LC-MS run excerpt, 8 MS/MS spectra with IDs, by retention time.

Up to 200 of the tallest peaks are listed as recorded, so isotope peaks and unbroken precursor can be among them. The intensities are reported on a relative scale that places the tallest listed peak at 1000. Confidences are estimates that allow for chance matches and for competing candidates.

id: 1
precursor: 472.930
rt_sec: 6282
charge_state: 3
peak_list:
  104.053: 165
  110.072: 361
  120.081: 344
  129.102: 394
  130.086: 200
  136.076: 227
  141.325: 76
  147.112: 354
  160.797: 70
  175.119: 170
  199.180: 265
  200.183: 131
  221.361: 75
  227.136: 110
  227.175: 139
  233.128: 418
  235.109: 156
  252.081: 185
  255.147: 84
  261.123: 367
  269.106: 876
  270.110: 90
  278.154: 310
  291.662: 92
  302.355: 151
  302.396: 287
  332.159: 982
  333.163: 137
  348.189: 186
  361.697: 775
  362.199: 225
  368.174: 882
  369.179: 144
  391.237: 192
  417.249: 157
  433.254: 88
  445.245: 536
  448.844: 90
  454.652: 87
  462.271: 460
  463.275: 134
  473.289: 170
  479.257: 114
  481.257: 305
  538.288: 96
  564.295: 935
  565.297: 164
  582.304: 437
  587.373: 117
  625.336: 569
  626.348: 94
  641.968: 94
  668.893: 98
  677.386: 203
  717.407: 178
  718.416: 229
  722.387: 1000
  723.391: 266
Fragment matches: 147.11 = y1 +K, 278.15 = y2 +M, 391.24 = y3 +L, 462.27 = y4 +A, 625.34 = y5 +Y, 722.39 = y6 +P, 361.70 = y6 2+, 269.11 = b2 +MH, 368.17 = b3 +V, 481.26 = b4 +I, 582.30 = b5 +T, 129.10 = y1-H2O, 130.09 = y1-NH3, 261.12 = y2-NH3, 445.25 = y4-NH3, 564.30 = b5-H2O, 677.39 = b6-H2O, 235.11 = YA internal, 332.16 = PYA internal, 348.19 = YAL internal, 104.05 = immonium M, 110.07 = immonium H, 136.08 = immonium Y, 270.11 = b2 M+1, 333.16 = PYA internal M+1, 362.20 = y6 2+ M+1, 369.18 = b3 M+1, 463.28 = y4 M+1, 565.30 = b5-H2O M+1, 626.35 = y5 M+1, 723.39 = y6 M+1
First choice: MHVITIPYALMK (very high, 99%)
Modifications: none
Bonds covered: 10 of 11
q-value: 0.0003

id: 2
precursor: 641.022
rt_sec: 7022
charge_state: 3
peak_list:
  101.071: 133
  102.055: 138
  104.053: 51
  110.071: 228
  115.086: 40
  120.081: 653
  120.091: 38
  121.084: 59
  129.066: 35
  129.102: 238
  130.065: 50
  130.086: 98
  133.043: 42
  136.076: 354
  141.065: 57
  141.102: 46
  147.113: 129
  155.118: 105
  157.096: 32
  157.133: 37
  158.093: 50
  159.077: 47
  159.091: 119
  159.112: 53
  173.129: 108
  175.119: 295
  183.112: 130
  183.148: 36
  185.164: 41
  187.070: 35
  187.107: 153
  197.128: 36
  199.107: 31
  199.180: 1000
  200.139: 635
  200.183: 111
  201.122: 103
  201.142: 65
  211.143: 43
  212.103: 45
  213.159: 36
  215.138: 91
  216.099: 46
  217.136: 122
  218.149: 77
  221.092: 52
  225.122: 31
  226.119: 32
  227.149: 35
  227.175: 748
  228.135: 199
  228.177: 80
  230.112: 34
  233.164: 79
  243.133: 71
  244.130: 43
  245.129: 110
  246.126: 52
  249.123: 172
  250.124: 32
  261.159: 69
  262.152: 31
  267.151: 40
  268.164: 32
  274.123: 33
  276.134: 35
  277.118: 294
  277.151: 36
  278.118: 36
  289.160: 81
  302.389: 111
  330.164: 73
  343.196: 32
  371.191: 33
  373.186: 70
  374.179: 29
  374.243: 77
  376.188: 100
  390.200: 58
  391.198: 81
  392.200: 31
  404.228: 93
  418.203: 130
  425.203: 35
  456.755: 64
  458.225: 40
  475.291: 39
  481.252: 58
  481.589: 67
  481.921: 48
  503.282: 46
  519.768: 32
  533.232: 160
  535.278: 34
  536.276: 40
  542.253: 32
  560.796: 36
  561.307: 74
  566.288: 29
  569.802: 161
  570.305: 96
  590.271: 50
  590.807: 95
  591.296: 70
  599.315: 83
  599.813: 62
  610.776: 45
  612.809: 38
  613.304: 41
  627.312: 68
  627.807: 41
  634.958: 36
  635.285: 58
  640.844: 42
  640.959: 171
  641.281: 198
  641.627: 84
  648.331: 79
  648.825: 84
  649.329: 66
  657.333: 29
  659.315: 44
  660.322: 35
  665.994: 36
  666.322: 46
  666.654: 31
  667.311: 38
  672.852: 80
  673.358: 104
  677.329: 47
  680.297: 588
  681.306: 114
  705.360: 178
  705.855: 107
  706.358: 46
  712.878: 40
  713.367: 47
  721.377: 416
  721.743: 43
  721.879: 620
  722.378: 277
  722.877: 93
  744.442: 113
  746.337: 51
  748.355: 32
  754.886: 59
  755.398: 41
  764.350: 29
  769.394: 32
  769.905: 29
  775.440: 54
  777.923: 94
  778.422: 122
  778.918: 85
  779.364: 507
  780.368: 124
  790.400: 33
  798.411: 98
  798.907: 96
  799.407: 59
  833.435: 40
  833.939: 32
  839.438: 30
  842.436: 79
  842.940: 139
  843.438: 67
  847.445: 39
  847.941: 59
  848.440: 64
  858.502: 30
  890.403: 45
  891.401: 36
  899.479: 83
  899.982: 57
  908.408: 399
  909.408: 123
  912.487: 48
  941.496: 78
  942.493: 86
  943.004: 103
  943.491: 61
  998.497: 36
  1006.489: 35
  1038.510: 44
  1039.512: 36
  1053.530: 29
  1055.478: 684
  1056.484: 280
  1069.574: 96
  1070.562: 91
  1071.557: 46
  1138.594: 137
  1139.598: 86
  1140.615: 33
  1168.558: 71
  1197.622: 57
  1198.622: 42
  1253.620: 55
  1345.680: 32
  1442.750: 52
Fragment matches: 175.12 = y1 +R, 561.31 = y4 +TVW, 775.44 = y6 +TI, 912.49 = y7 +H, 456.76 = y7 2+, 1138.59 = y9 +PE, 569.80 = y9 2+, 1253.62 = y10 +D, 627.31 = y10 2+, 705.36 = y12 2+ +GV, 754.89 = y13 2+ +V, 798.41 = y14 2+ +S, 847.94 = y15 2+ +V, 227.18 = b2 +LL, 158.09 = y1-NH3, 560.80 = y9-H2O 2+, 839.44 = y15-NH3 2+, 199.18 = a2, 226.12 = SVG-H2O internal, 244.13 = SVG internal, 343.20 = VSVG internal, 371.19 = VGVD internal, 102.06 = immonium E, 110.07 = immonium H, 159.09 = immonium W, 200.18 = a2 M+1, 228.18 = b2 M+1, 570.31 = y9 2+ M+1, 627.81 = y10 2+ M+1, 705.86 = y12 2+ M+1, 706.36 = y12 2+ M+2, 755.40 = y13 2+ M+1, 798.91 = y14 2+ M+1, 799.41 = y14 2+ M+2, 848.44 = y15 2+ M+1, 1139.60 = y9 M+1, 1140.62 = y9 M+2
First choice: LLVSVGVDPEHTITVWR (very high, 99%)
Modifications: none
Bonds covered: 10 of 16
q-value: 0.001
Another precursor seems to contribute: NLYGTQSLELPFQGAHRLMWAK (4+), giving 147.11 = y1, 218.15 = y2, 228.14 = b2, 391.20 = b3, 404.23 = y3, 677.33 = b6, 764.35 = b7, 941.50 = y7, 1006.49 = b9, 1069.57 = y9, 1197.62 = y10

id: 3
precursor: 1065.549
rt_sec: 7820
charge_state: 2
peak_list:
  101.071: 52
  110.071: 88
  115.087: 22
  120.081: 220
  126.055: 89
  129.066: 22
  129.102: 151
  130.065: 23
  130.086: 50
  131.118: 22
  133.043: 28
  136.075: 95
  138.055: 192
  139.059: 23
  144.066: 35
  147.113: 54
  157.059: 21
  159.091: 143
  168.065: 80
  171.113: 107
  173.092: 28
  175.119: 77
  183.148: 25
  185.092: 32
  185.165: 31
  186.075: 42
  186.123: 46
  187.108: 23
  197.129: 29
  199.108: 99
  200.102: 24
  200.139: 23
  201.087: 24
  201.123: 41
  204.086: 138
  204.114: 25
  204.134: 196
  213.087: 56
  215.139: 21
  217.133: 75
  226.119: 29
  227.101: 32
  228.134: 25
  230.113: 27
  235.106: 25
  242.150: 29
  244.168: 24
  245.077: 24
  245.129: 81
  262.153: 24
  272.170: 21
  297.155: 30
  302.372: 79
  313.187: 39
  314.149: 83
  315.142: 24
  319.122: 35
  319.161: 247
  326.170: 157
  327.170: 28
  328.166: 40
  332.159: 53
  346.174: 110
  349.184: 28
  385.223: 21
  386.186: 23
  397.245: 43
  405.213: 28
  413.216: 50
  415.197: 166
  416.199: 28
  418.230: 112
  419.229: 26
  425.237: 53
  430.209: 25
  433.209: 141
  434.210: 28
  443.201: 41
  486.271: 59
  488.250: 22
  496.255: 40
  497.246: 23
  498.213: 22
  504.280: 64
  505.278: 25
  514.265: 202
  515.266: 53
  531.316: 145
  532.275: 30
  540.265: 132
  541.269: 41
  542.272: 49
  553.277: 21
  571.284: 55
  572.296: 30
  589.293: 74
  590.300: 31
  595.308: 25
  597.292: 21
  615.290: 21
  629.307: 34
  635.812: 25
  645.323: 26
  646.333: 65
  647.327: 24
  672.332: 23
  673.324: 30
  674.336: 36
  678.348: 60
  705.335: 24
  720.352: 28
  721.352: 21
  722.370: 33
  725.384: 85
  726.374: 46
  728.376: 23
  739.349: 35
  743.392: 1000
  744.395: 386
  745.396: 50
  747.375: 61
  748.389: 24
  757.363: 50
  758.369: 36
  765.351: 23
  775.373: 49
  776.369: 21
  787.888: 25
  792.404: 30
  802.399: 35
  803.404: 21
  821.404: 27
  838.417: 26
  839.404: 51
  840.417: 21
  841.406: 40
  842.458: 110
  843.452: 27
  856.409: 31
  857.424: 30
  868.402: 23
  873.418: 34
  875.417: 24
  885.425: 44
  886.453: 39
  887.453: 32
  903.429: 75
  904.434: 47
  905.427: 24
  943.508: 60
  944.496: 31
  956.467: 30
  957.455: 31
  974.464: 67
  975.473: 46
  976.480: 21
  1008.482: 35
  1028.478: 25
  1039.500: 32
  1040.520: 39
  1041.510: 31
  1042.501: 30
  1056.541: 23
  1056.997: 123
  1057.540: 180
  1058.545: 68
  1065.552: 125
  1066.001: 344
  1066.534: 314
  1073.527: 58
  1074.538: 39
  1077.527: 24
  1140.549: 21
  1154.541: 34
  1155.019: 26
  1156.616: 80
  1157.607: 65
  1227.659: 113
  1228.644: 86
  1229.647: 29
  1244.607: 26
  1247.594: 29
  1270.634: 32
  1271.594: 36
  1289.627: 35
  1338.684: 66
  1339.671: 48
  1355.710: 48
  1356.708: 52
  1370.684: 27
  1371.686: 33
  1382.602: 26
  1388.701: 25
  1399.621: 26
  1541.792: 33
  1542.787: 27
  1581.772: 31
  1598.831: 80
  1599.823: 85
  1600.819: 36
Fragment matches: 147.11 = y1 +K, 204.13 = y2 +G, 319.16 = y3 +D, 418.23 = y4 +V, 531.32 = y5 +L, 646.33 = y6 +D, 743.39 = y7 +P, 842.46 = y8 +V, 943.51 = y9 +T, 1057.54 = y10 +N, 1156.62 = y11 +V, 1227.66 = y12 +A, 1355.71 = y13 +Q, 678.35 = y13 2+, 1541.79 = y14 +W, 1598.83 = y15 +G, 199.11 = b2 +TP, 346.17 = b3 +F, 433.21 = b4 +S, 532.28 = b5 +V, 589.29 = b6 +G, 775.37 = b7 +W, 903.43 = b8 +Q, 974.46 = b9 +A, 1073.53 = b10 +V, 129.10 = y1-H2O, 130.09 = y1-NH3, 186.12 = y2-H2O, 187.11 = y2-NH3, 629.31 = y6-NH3, 725.38 = y7-H2O, 726.37 = y7-NH3, 1040.52 = y10-NH3, 1338.68 = y13-NH3, 328.17 = b3-H2O, 415.20 = b4-H2O, 514.27 = b5-H2O, 571.28 = b6-H2O, 757.36 = b7-H2O, 885.43 = b8-H2O, 956.47 = b9-H2O, 957.46 = b9-NH3, 1270.63 = b12-H2O, 1271.59 = b12-NH3, 1370.68 = b13-NH3, 1581.77 = b15-H2O, 171.11 = a2, 405.21 = a4, 504.28 = a5, 747.38 = a7, 1056.54 = prec-H2O 2+, 1065.55 = prec 2+, 185.09 = PD-CO internal, 197.13 = VP internal, 200.10 = QA internal, 201.12 = TV internal, 213.09 = PD internal, 217.13 = PF-CO internal, 235.11 = FS internal, 245.13 = PF internal, 314.15 = PFS-H2O internal, 315.14 = WQ internal, 326.17 = PDL internal, 332.16 = PFS internal, 386.19 = WQA internal, 413.22 = QAVN internal, 425.24 = VPDL internal, 430.21 = SVGW internal, 443.20 = GWQA internal, 488.25 = PFSVG internal, 540.27 = PDLVD internal, 597.29 = PDLVDG internal, 674.34 = PFSVGW internal, 101.07 = immonium Q, 120.08 = immonium F, 159.09 = immonium W, 327.17 = PDL internal M+1, 416.20 = b4-H2O M+1, 419.23 = y4 M+1, 434.21 = b4 M+1, 505.28 = a5 M+1, 515.27 = b5-H2O M+1, 541.27 = PDLVD internal M+1, 572.30 = b6-H2O M+1, 590.30 = b6 M+1, 647.33 = y6 M+1, 744.40 = y7 M+1, 745.40 = y7 M+2, 748.39 = a7 M+1, 758.37 = b7-H2O M+1, 776.37 = b7 M+1, 843.45 = y8 M+1, 904.43 = b8 M+1, 905.43 = b8 M+2, 944.50 = y9 M+1, 975.47 = b9 M+1, 976.48 = b9 M+2, 1041.51 = y10-NH3 M+1, 1042.50 = y10-NH3 M+2, 1058.55 = y10 M+1, 1074.54 = b10 M+1, 1157.61 = y11 M+1, 1228.64 = y12 M+1, 1229.65 = y12 M+2, 1339.67 = y13-NH3 M+1, 1356.71 = y13 M+1, 1371.69 = b13-NH3 M+1, 1542.79 = y14 M+1, 1599.82 = y15 M+1, 1600.82 = y15 M+2
First choice: TPFSVGWQAVNTVPDLVDGK (very high, 99%)
Modifications: none
Bonds covered: 18 of 19
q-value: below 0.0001

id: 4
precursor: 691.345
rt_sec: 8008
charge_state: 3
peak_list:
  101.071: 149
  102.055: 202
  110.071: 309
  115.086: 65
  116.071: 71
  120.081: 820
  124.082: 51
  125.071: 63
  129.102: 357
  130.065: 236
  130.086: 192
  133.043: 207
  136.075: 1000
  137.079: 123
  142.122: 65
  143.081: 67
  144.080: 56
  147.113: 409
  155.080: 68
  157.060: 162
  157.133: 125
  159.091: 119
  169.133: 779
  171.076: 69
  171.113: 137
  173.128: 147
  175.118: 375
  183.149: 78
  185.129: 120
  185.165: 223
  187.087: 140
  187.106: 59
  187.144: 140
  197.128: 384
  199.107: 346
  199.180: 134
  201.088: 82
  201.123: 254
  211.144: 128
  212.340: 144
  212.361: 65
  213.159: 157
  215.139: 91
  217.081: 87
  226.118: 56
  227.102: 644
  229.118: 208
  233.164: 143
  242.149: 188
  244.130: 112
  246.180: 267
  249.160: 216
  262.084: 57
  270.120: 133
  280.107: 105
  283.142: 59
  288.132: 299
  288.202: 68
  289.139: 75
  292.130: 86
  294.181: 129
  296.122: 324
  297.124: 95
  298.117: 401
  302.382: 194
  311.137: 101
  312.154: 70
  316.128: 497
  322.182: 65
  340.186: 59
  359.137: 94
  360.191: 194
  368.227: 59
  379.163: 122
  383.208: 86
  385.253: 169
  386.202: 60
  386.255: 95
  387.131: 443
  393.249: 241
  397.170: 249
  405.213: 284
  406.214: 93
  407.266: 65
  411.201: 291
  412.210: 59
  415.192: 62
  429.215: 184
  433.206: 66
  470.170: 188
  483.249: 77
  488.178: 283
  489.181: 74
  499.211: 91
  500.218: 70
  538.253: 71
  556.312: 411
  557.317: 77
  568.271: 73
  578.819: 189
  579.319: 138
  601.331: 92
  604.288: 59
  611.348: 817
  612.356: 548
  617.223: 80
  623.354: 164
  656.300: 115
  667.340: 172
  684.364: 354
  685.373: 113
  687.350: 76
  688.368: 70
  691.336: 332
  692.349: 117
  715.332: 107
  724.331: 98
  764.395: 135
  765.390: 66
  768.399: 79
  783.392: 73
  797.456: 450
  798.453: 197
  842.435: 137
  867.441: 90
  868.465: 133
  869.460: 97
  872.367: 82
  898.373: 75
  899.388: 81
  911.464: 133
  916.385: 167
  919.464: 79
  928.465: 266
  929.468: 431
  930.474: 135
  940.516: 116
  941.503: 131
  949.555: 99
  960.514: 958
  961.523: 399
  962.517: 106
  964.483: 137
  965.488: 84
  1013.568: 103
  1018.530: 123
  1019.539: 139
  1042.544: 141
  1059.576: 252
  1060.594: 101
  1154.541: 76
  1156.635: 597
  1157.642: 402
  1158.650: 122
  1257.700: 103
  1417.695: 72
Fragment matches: 147.11 = y1 +K, 246.18 = y2 +V, 393.25 = y3 +F, 197.13 = y3 2+, 556.31 = y4 +Y, 684.36 = y5 +Q, 797.46 = y6 +I, 960.51 = y7 +Y, 1059.58 = y8 +V, 1156.64 = y9 +P, 578.82 = y9 2+, 1257.70 = y10 +T, 1417.70 = y11 +C[Carbamidomethyl], 316.13 = b2 +EW, 429.22 = b3 +L, 916.39 = b7, 129.10 = y1-H2O, 130.09 = y1-NH3, 667.34 = y5-NH3, 1042.54 = y8-NH3, 298.12 = b2-H2O, 411.20 = b3-H2O, 898.37 = b7-H2O, 102.06 = a1, 288.13 = a2, 691.34 = prec 3+, 340.19 = LPE internal, 359.14 = C[Carbamidomethyl]TP internal, 360.19 = PVY internal, 387.13 = PEC[Carbamidomethyl] internal, 405.21 = YIQ internal, 488.18 = PEC[Carbamidomethyl]T internal, 500.22 = LPEC[Carbamidomethyl] internal, 568.27 = YIQY internal, 601.33 = PVYIQ internal, 764.40 = PVYIQY internal, 101.07 = immonium Q, 120.08 = immonium F, 133.04 = immonium C(cam), 136.08 = immonium Y, 159.09 = immonium W, 137.08 = immonium Y M+1, 289.14 = a2 M+1, 406.21 = YIQ internal M+1, 412.21 = b3-H2O M+1, 489.18 = PEC[Carbamidomethyl]T internal M+1, 557.32 = y4 M+1, 579.32 = y9 2+ M+1, 685.37 = y5 M+1, 765.39 = PVYIQY internal M+1, 798.45 = y6 M+1, 899.39 = b7-H2O M+1, 961.52 = y7 M+1, 962.52 = y7 M+2, 1060.59 = y8 M+1, 1157.64 = y9 M+1, 1158.65 = y9 M+2
First choice: EWLPEC[Carbamidomethyl]TPVYIQYFVK (very high, 99%)
Modifications: carbamidomethylation on C6
Bonds covered: 13 of 15
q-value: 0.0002

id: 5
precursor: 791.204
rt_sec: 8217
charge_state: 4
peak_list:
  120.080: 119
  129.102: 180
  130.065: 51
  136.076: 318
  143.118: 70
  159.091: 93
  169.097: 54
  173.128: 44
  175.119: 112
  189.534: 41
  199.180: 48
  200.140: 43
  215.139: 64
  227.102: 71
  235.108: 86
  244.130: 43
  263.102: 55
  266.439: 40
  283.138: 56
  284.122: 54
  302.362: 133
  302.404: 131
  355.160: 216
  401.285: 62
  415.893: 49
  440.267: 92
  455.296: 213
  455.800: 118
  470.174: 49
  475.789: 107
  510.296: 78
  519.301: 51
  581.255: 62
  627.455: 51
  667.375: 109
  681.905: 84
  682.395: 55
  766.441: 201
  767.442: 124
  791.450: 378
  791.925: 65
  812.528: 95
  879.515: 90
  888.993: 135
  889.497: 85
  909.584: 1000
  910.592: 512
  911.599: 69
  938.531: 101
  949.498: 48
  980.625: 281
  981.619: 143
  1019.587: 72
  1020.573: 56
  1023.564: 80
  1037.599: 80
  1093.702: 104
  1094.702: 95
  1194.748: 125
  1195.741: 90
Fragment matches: 175.12 = y1 +R, 401.29 = y3 +LI, 627.46 = y5 +LI, 812.53 = y7 +GQ, 909.58 = y8 +P, 455.30 = y8 2+, 980.63 = y9 +A, 1093.70 = y10 +L, 1194.75 = y11 +T, 667.38 = b6, 766.44 = b7 +V, 879.52 = b8 +I, 440.27 = b8 2+, 475.79 = b9 2+ +A, 1037.60 = b10 +S, 519.30 = b10 2+, 169.10 = b3-H2O 2+, 1019.59 = b10-H2O, 1020.57 = b10-NH3, 510.30 = b10-H2O 2+, 215.14 = LT internal, 227.10 = PE internal, 235.11 = YA internal, 244.13 = AAT internal, 283.14 = PGQ internal, 284.12 = GPE internal, 355.16 = PEQ internal, 136.08 = immonium Y, 455.80 = y8 2+ M+1, 767.44 = b7 M+1, 910.59 = y8 M+1, 911.60 = y8 M+2, 981.62 = y9 M+1, 1094.70 = y10 M+1, 1195.74 = y11 M+1
First choice: KPEIAQVIASYAATGPEQLTLAPGQLILIR (high, 90%)
Modifications: none
Bonds covered: 13 of 29
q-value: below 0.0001

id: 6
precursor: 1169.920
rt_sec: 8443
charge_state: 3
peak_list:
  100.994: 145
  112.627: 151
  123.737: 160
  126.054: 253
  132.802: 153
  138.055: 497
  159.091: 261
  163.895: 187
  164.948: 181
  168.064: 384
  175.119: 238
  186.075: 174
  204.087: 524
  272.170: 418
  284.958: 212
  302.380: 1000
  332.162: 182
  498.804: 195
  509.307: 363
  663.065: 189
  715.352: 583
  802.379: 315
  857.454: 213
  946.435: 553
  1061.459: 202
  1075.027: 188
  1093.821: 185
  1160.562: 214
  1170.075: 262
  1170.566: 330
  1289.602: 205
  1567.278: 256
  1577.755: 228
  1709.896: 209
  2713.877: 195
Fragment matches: 175.12 = y1 +R, 272.17 = y2 +P, 715.35 = y6, 802.38 = y7 +S, 946.44 = y9 +GS, 1061.46 = y10 +D, 1289.60 = y12 +EV, 509.31 = b6, 159.09 = immonium W
First choice: LGLPGAPGALNTPVPMNLFATWEVDGSSPSC[Carbamidomethyl]VPR (high, 90%)
Modifications: carbamidomethylation on C31
Bonds covered: 8 of 33
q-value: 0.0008

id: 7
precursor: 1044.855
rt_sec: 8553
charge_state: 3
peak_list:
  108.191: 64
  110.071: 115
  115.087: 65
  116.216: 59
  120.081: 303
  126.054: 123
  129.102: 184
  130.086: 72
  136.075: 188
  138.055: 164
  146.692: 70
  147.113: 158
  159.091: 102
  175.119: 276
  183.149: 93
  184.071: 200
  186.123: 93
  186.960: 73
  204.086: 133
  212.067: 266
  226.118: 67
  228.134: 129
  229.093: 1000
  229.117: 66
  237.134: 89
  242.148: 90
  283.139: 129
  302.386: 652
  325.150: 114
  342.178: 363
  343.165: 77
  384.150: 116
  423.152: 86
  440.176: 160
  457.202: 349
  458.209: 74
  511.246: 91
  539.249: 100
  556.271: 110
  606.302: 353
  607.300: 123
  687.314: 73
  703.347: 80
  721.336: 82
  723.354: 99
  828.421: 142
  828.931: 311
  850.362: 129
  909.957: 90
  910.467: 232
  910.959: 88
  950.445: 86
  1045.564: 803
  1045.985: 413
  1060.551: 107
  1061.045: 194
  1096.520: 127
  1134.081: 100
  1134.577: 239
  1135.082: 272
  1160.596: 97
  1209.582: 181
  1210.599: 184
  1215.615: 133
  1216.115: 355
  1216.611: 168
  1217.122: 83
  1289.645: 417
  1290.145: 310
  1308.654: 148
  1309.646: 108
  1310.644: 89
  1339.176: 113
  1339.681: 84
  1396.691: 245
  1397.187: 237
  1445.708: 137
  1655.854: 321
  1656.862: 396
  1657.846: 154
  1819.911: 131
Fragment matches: 175.12 = y1 +R, 606.30 = y5, 721.34 = y6 +D, 850.36 = y7 +E, 1096.52 = y9 +FV, 1209.58 = y10 +L, 1308.65 = y11 +V, 1445.71 = y12 +H, 723.35 = y12 2+, 1655.85 = y14 +PL, 828.42 = y14 2+, 909.96 = y15 2+ +Y, 1060.55 = y18 2+ +STL, 1134.08 = y19 2+ +F, 1215.62 = y20 2+ +Y, 229.09 = b2 +NN, 342.18 = b3 +I, 457.20 = b4 +D, 556.27 = b5 +V, 703.35 = b6 +F, 212.07 = b2-NH3, 325.15 = b3-NH3, 440.18 = b4-NH3, 539.25 = b5-NH3, 186.12 = GK internal, 228.13 = NI internal, 229.12 = ID internal, 237.13 = HV internal, 343.17 = NID internal, 458.21 = FYF internal, 110.07 = immonium H, 120.08 = immonium F, 136.08 = immonium Y, 607.30 = y5 M+1, 1061.05 = y18 2+ M+1, 1134.58 = y19 2+ M+1, 1135.08 = y19 2+ M+2, 1210.60 = y10 M+1, 1216.12 = y20 2+ M+1, 1216.61 = y20 2+ M+2, 1217.12 = y20 2+ M+3, 1309.65 = y11 M+1, 1310.64 = y11 M+2, 1656.86 = y14 M+1, 1657.85 = y14 M+2
First choice: NNIDVFYFSTLYPLHVLFVEDGKMDR (very high, 99%)
Modifications: none
Bonds covered: 17 of 25
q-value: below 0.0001

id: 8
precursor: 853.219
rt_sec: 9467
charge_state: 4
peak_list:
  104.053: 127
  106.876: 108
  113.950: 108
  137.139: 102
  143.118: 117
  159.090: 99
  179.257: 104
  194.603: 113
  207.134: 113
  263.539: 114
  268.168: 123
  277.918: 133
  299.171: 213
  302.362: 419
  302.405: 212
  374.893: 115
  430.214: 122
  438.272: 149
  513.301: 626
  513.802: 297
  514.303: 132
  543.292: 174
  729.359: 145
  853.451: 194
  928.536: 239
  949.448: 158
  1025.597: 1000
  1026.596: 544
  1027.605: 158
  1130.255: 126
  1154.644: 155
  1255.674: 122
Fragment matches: 928.54 = y8, 1025.60 = y9 +P, 513.30 = y9 2+, 1154.64 = y10 +E, 1255.67 = y11 +T, 299.17 = b3 +AVQ, 430.21 = b4 +M, 543.29 = b5 +L, 729.36 = b6 +W, 143.12 = a2, 104.05 = immonium M, 159.09 = immonium W, 513.80 = y9 2+ M+1, 514.30 = y9 2+ M+2, 1026.60 = y9 M+1, 1027.61 = y9 M+2
First choice: AVQMLWVNLIMDTLASLALATEPPTESLLLR (high, 90%)
Modifications: none
Bonds covered: 8 of 30
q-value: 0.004

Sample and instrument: The study covers Mus musculus and Rattus norvegicus. Experimental condition: material: brain membrane fraction; treatment: none (input membranes); method: Q Exactive HF-X, HCD top25. Enzymatic digestion was performed using trypsin. The peptide ions were fragmented by HCD.